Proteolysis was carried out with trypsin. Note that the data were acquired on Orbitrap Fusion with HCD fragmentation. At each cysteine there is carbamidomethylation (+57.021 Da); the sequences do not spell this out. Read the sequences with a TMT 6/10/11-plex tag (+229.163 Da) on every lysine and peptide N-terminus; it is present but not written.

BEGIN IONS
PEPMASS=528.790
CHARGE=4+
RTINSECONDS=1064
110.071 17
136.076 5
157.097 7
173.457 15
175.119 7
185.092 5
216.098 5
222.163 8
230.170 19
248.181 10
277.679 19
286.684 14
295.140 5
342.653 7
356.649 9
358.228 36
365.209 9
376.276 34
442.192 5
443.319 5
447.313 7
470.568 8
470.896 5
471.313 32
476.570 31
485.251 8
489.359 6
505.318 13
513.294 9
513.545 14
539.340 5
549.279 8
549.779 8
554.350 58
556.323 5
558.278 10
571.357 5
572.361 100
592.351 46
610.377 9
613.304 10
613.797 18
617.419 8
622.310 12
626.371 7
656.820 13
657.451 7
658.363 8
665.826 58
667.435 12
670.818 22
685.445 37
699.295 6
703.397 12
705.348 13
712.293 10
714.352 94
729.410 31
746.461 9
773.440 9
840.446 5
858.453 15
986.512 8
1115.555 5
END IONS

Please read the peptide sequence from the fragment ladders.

The precursor's neutral mass is 2111.131 Da, given m/z 528.790 and charge 4+.

The y ladder begins at 19.018 (water plus a proton) and is read from the C-terminus:
y1 376.276: +357.258 = K(+229.16)
y2 505.318: +129.042 = a mass that would fit E
y3 592.351: +87.033 = S
y4 729.410: +137.059 = H
y5 858.453: +129.043 = E
y6 986.512: +128.059 = Q
y7 1115.555: +129.043 = E
Gap from the last y ion to MH+: 996.58 = residues not identified by this step

b ladder from the N-terminus, baseline proton = 1.007:
b1 358.228: +357.221 = Q with the terminal +229.16
b2 471.313: +113.085 = L/I
b3 572.361: +101.048 = T
b4 685.445: +113.084 = L/I

Between the cleavages of b 685.445 and y 1115.555, by the precursor mass: 312.15 = residues not identified by this step

What the steps support is QLTL<312.15>EQEHS<129.042>K; they leave the rest open. L is written for L/I.

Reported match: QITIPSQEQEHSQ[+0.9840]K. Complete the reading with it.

- PSQ: calculated 312.143, observed 312.15
- Q[+0.9840]: calculated 129.043, observed 129.042
The whole peptide comes to 2111.126 Da, against 2111.131 measured.

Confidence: 99%
Fragment matches:
110.071: imm H
157.097: internal-PS-28
185.092: internal-PS
216.098: internal-SQ
230.170: whole tag
358.228: b1
365.209: y4^2+
376.276: y1
442.192: internal-PSQE
443.319: a2
471.313: b2
476.570: y10^3+
485.251: y6-17^2+
505.318: y2
549.279: y7-18^2+
549.779: y7-18^2+ iso1
554.350: b3-18
558.278: y7^2+
572.361: b3
592.351: y3
613.304: y8-18^2+
613.797: y8-17^2+
622.310: y8^2+
656.820: y9-18^2+
657.451: a4
665.826: y9^2+
667.435: b4-18
685.445: b4
699.295: internal-PSQEQE
705.348: y10-18^2+
714.352: y10^2+
729.410: y4
840.446: y5-18
858.453: y5
986.512: y6
1115.555: y7